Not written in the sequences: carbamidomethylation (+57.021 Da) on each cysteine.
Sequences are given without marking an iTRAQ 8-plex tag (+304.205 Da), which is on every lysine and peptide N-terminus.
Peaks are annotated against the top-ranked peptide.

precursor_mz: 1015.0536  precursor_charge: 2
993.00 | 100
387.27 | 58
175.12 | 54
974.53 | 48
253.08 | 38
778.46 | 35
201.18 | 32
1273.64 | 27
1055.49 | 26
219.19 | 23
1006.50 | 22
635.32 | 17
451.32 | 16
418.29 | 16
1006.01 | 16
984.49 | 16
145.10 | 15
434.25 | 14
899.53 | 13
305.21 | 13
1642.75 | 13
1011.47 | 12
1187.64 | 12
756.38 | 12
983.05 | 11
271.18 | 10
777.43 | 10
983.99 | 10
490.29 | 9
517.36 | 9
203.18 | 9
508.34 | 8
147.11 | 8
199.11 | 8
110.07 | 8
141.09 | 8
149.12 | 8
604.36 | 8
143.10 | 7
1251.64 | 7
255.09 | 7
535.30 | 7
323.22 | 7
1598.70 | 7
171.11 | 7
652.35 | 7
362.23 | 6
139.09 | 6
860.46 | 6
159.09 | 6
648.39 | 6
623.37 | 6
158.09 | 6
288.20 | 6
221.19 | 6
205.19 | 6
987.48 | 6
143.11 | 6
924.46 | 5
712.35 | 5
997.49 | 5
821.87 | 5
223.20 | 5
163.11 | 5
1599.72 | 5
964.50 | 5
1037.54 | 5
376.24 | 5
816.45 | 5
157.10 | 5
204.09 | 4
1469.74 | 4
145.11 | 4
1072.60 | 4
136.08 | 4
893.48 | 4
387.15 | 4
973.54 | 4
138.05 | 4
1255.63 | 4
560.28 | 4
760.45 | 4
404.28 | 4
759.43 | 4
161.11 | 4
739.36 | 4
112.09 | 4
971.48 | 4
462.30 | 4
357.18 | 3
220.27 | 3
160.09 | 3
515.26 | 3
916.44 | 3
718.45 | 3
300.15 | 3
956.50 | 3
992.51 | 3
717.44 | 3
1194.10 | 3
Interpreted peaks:
451.32  y1
778.46  y4
893.48  y5
434.25  b1
535.30  b2
648.39  b3
777.43  b4
924.46  b5
1037.54  b6
1251.64  b8
760.45  y4-H2O
860.46  b5-CH4SO
1187.64  b8-CH4SO
983.05  p-CH4SO 2+
305.21  intact tag
Sequences that fit: {"ETLEM[+15.9949]LVDPTEK": 0.99}
PTMs: oxidation on M5 | Calculated monoisotopic mass: 2028.0910 Da | Precursor mass error: +0.8 ppm | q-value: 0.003 | Neutral mass: 2028.093 Da

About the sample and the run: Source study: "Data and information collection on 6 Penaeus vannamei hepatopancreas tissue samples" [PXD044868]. Sample from Penaeus vannamei. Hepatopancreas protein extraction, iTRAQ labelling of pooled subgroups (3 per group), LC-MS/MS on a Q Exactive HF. Experimental condition: material: hepatopancreas; treatment: white spot syndrome virus infection; time: 12 h post infection. For digestion, trypsin was used. The instrument was Q Exactive HF.